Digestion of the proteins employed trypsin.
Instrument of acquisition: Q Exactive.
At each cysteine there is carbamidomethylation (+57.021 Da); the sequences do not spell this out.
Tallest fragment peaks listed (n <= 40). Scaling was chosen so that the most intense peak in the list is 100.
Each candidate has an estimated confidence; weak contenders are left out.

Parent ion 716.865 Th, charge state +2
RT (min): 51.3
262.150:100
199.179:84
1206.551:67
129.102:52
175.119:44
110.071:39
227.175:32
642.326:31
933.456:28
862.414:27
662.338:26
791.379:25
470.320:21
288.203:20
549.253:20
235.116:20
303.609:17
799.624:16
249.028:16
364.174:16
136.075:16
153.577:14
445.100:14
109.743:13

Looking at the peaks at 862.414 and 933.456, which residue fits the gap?
The step is 71.042; alanine (A) has residue mass 71.037 and matches it.

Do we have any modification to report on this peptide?
No, none to report.

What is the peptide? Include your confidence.
  LLGSEAAEITADSR | 99%

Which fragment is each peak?
* 175.119 = y1
* 199.179 = a2
* 227.175 = b2
* 262.150 = y2
* 549.253 = y5
* 662.338 = y6
* 791.379 = y7
* 862.414 = y8
* 933.456 = y9
* 1206.551 = y12

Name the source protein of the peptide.
GspL cytoplasmic actin-ATPase-like domain-containing protein (NITMOv2_3363, A0A0K2GFL8), residues 235 to 248.

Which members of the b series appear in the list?
b2.